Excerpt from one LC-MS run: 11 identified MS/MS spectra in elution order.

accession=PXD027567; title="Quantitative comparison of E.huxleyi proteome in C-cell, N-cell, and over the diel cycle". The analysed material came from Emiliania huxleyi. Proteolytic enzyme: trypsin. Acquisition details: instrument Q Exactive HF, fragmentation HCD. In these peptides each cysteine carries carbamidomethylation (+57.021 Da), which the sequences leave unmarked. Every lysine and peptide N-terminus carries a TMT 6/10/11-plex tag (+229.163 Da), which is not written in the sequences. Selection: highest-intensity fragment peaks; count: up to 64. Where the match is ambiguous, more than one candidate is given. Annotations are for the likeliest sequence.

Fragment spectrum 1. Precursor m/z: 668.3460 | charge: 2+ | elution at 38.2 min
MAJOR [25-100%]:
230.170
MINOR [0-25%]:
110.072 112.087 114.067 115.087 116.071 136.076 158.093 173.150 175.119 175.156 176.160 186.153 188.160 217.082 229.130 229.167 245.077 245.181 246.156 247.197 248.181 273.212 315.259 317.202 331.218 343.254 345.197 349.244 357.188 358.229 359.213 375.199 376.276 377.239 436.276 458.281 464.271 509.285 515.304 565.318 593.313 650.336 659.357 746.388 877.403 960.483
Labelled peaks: {"y1+": 175.119, "y2+": 246.156, "y3+": 375.199, "y9+": 877.403, "b1+": 343.254, "b2+": 458.281, "b3+": 515.304, "b5+": 659.357, "b6+": 746.388, "b8+": 960.483, "y1-NH3+": 158.093, "y2-NH3+": 229.130, "y3-H2O+": 357.188, "a1+": 315.259, "imm(R-NH3)": 112.087, "whole tag": 230.170}
Putative peptide: LDGSGSVDEAR as its M+1 isotope 99%
Calculated monoisotopic mass: 1333.6677 Da; Share of listed intensity explained: 57%; Residues whose order the peaks leave open: S4-G5, V7-D8

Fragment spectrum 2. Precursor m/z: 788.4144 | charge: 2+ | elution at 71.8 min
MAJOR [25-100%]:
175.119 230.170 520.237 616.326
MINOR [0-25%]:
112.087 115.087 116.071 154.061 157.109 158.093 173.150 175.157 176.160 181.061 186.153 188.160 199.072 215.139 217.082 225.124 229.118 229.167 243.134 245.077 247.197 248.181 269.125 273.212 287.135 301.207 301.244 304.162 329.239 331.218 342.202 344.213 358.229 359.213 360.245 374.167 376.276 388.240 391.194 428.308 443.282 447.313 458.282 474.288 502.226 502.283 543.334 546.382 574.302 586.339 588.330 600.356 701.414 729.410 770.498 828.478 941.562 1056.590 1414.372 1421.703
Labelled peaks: {"y1+": 175.119, "y2+": 304.162, "y3+": 391.194, "y4+": 520.237, "b1+": 301.207, "b2+": 388.240, "b3+": 502.283, "b4+": 616.326, "b5+": 729.410, "b6+": 828.478, "b7+": 941.562, "b8+": 1056.590, "y1-H2O+": 157.109, "y1-NH3+": 158.093, "y2-NH3+": 287.135, "y3-NH3+": 374.167, "y4-H2O+": 502.226, "a1+": 273.212, "a2+": 360.245, "a3+": 474.288, "a4+": 588.330, "a5+": 701.414, "internal ES-H2O": 199.072, "internal ES": 217.082, "internal LD": 229.118, "internal DE": 245.077, "imm(R-NH3)": 112.087, "whole tag": 230.170}
Putative peptide: ASNNLVLDESER 99%
Calculated monoisotopic mass: 1574.8103 Da; Share of listed intensity explained: 66%; Residues whose order the peaks leave open: none

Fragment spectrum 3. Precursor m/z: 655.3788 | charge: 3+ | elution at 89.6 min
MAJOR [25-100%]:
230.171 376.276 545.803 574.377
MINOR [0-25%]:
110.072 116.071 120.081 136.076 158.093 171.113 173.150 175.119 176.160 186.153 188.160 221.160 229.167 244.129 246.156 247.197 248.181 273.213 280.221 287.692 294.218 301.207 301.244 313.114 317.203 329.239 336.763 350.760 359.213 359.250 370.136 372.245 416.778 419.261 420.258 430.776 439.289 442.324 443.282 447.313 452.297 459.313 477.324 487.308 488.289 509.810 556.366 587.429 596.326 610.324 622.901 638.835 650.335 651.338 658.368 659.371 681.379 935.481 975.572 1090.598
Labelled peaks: {"y1+": 376.276, "y2+": 477.324, "y3+": 574.377, "y3++": 287.692, "b1+": 587.429, "b1++": 294.218, "b2++": 350.760, "b3++": 430.776, "b4+": 975.572, "b4++": 488.289, "b5+": 1090.598, "b5++": 545.803, "b6++": 610.324, "b7++": 638.835, "y1-NH3+": 359.250, "y2-H2O+": 459.313, "y3-H2O+": 556.366, "internal GI": 171.113, "whole tag": 230.171}
Putative peptide: KICDDEGIPTK as its M+1 isotope 99%
Calculated monoisotopic mass: 1962.1064 Da; Share of listed intensity explained: 62%; Residues whose order the peaks leave open: none

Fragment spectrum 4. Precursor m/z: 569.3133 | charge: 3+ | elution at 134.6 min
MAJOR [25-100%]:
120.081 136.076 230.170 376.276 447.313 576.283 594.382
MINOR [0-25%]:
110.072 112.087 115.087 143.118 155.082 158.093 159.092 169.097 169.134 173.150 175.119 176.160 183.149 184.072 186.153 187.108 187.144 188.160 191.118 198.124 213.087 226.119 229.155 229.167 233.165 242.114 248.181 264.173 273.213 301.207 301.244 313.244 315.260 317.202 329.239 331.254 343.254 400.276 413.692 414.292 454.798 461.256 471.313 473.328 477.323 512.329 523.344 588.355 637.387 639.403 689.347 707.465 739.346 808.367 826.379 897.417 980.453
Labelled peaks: {"y1+": 376.276, "y2+": 447.313, "y3+": 594.382, "y4+": 707.465, "b1+": 317.202, "b3+": 461.256, "b4+": 576.283, "b5+": 739.346, "b6+": 826.379, "b7+": 897.417, "b6-H2O+": 808.367, "b8-H2O+": 980.453, "imm(F)": 120.081, "imm(Y)": 136.076, "whole tag": 230.170}
Putative peptide: SGSDYSATIFAK as its M+1 isotope 99%
Calculated monoisotopic mass: 1703.9136 Da; Share of listed intensity explained: 60%; Residues whose order the peaks leave open: G2-S3

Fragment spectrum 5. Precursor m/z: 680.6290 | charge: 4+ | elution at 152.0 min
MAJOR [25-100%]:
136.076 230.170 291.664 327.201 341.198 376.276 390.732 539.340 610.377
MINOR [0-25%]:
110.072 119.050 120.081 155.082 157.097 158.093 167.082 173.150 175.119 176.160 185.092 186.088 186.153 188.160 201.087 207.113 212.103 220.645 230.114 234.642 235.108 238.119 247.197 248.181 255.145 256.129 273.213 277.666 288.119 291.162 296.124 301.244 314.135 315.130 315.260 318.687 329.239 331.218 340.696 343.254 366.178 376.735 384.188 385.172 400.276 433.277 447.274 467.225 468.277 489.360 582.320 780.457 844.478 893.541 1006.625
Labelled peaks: {"y1+": 376.276, "y2+": 539.340, "y3+": 610.377, "y5+": 844.478, "b1+": 331.218, "b2+": 468.277, "b2++": 234.642, "b3+": 582.320, "b3++": 291.664, "b4++": 341.198, "b5+": 780.457, "b5++": 390.732, "b6+": 893.541, "b6++": 447.274, "b7+": 1006.625, "internal PG": 155.082, "internal PS-CO": 157.097, "internal PS-H2O": 167.082, "internal PS": 185.092, "internal EA": 201.087, "internal AY-CO": 207.113, "internal TQ-H2O": 212.103, "internal TQ": 230.114, "internal AY": 235.108, "internal PGT-H2O": 238.119, "internal PGT": 256.129, "internal SEA": 288.119, "internal PSE-H2O": 296.124, "internal PSE": 314.135, "internal PGTQ": 384.188, "internal PSEA": 385.172, "imm(H)": 110.072, "imm(Y)": 136.076, "whole tag": 230.170}
Putative peptide: THNVVIIPGTQTPSEAYAAYK as its M+1 isotope 99%
Calculated monoisotopic mass: 2717.4794 Da; Share of listed intensity explained: 76%; Residues whose order the peaks leave open: P8-A16, Y17-A18

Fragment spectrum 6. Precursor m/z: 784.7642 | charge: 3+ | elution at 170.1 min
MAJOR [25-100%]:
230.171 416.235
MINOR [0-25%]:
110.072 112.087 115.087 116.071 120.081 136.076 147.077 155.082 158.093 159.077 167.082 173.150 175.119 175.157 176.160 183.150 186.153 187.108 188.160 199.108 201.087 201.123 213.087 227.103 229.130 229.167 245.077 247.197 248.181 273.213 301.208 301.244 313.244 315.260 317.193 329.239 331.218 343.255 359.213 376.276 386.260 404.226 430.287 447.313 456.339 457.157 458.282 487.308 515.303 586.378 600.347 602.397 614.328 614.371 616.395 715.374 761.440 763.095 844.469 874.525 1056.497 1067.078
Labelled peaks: {"y1+": 175.119, "y3+": 317.193, "y4+": 404.226, "b1+": 301.208, "b2+": 416.235, "b3+": 515.303, "b4+": 614.371, "b5+": 761.440, "b6+": 874.525, "b7++": 616.395, "b11++": 844.469, "y1-NH3+": 158.093, "y2-NH3+": 229.130, "y6-CH4SO+": 600.347, "y7-CH4SO+": 715.374, "y10-CH4SO+": 1056.497, "a1+": 273.213, "a3+": 487.308, "a4+": 586.378, "precursor-CH4SO+++": 763.095, "internal PEDD": 457.157, "imm(R-NH3)": 112.087, "imm(F)": 120.081, "whole tag": 230.171}
Putative peptide: ADVVFLKPEDDLM[Oxidation]SAAR as its M+1 isotope 99%
Calculated monoisotopic mass: 2350.2608 Da; Share of listed intensity explained: 63%; Residues whose order the peaks leave open: P8-D11, L12-M13

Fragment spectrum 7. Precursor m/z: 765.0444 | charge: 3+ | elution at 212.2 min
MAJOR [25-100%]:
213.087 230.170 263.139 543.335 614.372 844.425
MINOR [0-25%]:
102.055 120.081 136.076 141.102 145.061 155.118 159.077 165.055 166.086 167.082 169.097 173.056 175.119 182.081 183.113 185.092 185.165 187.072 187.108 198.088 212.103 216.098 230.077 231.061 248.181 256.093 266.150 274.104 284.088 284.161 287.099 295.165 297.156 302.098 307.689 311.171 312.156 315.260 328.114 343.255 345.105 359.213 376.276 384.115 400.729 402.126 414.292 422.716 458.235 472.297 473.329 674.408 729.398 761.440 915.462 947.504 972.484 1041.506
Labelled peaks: {"y1+": 182.081, "y2+": 295.165, "b1+": 359.213, "b2+": 472.297, "b3+": 543.335, "b4+": 614.372, "b5+": 729.398, "b6+": 844.425, "b7+": 915.462, "b8+": 972.484, "b9-H2O+": 1041.506, "internal AGS-H2O": 198.088, "internal AGS": 216.098, "internal GGD": 230.077, "internal GGGD": 287.099, "internal ADD": 302.098, "internal PDV": 312.156, "internal DDP": 328.114, "internal GGDD": 345.105, "imm(E)": 102.055, "imm(Y)": 136.076, "whole tag": 230.170}
Putative peptide: EIAADDAGSLIGGGDDPDVIY as its M+1 isotope 99%
Calculated monoisotopic mass: 2291.1008 Da; Share of listed intensity explained: 42%; Residues whose order the peaks leave open: S9-V19

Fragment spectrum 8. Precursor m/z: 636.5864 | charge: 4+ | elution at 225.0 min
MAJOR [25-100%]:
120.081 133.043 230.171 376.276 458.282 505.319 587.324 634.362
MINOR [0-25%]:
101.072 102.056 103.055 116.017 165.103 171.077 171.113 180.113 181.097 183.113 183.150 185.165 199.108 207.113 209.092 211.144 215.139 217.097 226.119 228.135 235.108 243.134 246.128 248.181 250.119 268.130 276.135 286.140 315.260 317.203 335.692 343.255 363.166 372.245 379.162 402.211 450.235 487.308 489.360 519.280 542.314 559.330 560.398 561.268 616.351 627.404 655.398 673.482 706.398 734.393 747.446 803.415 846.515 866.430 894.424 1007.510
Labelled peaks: {"y1+": 376.276, "y2+": 505.319, "y3+": 634.362, "y4+": 747.446, "y5+": 846.515, "b1+": 343.255, "b2+": 458.282, "b3+": 587.324, "b4+": 734.393, "b5+": 894.424, "b6+": 1007.510, "y2-H2O+": 487.308, "y3-H2O+": 616.351, "a1+": 315.260, "a3+": 559.330, "a4+": 706.398, "a5+": 866.430, "internal PT-CO": 171.113, "internal PT-H2O": 181.097, "internal PT": 199.108, "internal SF-CO": 207.113, "internal LE-CO": 215.139, "internal SF-H2O": 217.097, "internal QV": 228.135, "internal SF": 235.108, "internal LE": 243.134, "internal PTS-H2O": 268.130, "internal FQ": 276.135, "internal PTS": 286.140, "internal SFQ": 363.166, "internal PTSFQ": 561.268, "imm(Q)": 101.072, "imm(E)": 102.056, "imm(F)": 120.081, "imm(C(cam))": 133.043, "whole tag": 230.171}
Putative peptide: IDEFCLEPTSFQVLEEK as its M+1 isotope 99%
Calculated monoisotopic mass: 2541.3078 Da; Share of listed intensity explained: 77%; Residues whose order the peaks leave open: E7-Q12

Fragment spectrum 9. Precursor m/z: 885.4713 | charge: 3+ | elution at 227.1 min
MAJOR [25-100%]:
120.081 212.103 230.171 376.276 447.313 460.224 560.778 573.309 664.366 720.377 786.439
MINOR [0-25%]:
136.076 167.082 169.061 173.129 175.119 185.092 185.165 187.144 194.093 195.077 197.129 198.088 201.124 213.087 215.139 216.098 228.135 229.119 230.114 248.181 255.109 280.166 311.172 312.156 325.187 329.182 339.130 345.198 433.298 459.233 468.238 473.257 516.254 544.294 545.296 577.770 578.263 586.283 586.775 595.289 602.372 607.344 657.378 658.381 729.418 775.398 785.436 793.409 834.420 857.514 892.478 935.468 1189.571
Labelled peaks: {"y1+": 376.276, "y2+": 447.313, "y3+": 607.344, "y4+": 664.366, "y5+": 793.409, "y6+": 892.478, "b1+": 345.198, "b2+": 460.224, "b3+": 573.309, "b4+": 720.377, "b5+": 834.420, "b6+": 935.468, "y5-H2O+": 775.398, "y8-NH3++": 545.296, "b9-H2O+": 1189.571, "internal SI-CO": 173.129, "internal TL-CO": 187.144, "internal TL-H2O": 197.129, "internal NT-H2O": 198.088, "internal SI": 201.124, "internal QT-H2O": 212.103, "internal TL": 215.139, "internal NT": 216.098, "internal VQ": 228.135, "internal DL": 229.119, "internal QT": 230.114, "internal VQT-H2O": 311.172, "internal VQT": 329.182, "imm(F)": 120.081, "whole tag": 230.171}
Putative peptide: DDLFNTNASIVQTLVEGCAK as its M+1 isotope 99%
Calculated monoisotopic mass: 2652.3835 Da; Share of listed intensity explained: 68%; Residues whose order the peaks leave open: N7-L14

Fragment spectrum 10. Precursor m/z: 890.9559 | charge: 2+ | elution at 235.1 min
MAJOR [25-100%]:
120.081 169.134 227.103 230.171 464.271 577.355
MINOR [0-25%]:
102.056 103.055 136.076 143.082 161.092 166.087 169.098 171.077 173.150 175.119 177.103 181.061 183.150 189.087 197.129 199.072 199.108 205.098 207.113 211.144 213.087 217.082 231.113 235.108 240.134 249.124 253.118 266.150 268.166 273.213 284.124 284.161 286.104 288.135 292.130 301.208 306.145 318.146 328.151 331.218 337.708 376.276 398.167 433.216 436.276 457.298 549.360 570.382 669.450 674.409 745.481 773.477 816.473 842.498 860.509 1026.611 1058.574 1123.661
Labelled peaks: {"y1+": 166.087, "y2+": 253.118, "b1+": 301.208, "b2+": 464.271, "b3+": 577.355, "b4+": 674.409, "b5+": 773.477, "b6+": 860.509, "y2-H2O+": 235.108, "b6-H2O+": 842.498, "b8-H2O+": 1058.574, "a1+": 273.213, "a2+": 436.276, "a3+": 549.360, "a5+": 745.481, "internal TS-CO": 161.092, "internal PV-CO": 169.134, "internal TS-H2O": 171.077, "internal FG-CO": 177.103, "internal LP-CO": 183.150, "internal TS": 189.087, "internal PV": 197.129, "internal SE-H2O": 199.072, "internal FG": 205.098, "internal LP": 211.144, "internal SE": 217.082, "internal FT-H2O": 231.113, "internal FT": 249.124, "internal PVS-H2O": 266.150, "internal PVS": 284.161, "internal GFT-H2O": 288.135, "internal SFG": 292.130, "internal GFT": 306.145, "imm(E)": 102.056, "imm(F)": 120.081, "imm(Y)": 136.076, "whole tag": 230.171}
Putative peptide: AYLPVSESFGFTSF 99%
Calculated monoisotopic mass: 1779.8922 Da; Share of listed intensity explained: 71%; Residues whose order the peaks leave open: E7-T12

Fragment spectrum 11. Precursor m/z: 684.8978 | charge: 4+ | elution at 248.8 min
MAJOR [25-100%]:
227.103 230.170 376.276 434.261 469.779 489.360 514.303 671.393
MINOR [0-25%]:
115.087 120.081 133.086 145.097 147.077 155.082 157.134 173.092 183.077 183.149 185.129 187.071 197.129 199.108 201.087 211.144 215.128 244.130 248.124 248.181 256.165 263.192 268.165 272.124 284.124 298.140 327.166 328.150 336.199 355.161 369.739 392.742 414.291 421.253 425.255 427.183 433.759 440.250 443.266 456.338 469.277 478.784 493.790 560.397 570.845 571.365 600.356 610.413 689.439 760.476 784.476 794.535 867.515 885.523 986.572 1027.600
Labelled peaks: {"y1+": 376.276, "y2+": 489.360, "y3+": 560.397, "y4+": 689.439, "y5+": 760.476, "y7+": 986.572, "y7++": 493.790, "b2+": 414.291, "b4+": 600.356, "b5+": 671.393, "b6+": 784.476, "b7+": 885.523, "b9+": 1027.600, "b7-H2O+": 867.515, "internal TAA": 244.130, "internal AAL": 256.165, "internal AEA": 272.124, "internal PEG": 284.124, "internal APE": 298.140, "internal PEGA": 355.161, "internal PEAE": 427.183, "whole tag": 230.170}
Putative peptide: ALADAITAALAALPEGAPEAEALK as its M+1 isotope 99%
Calculated monoisotopic mass: 2734.5522 Da; Share of listed intensity explained: 38%; Residues whose order the peaks leave open: A1-L2, A3-D4, L10-A17, P18-E19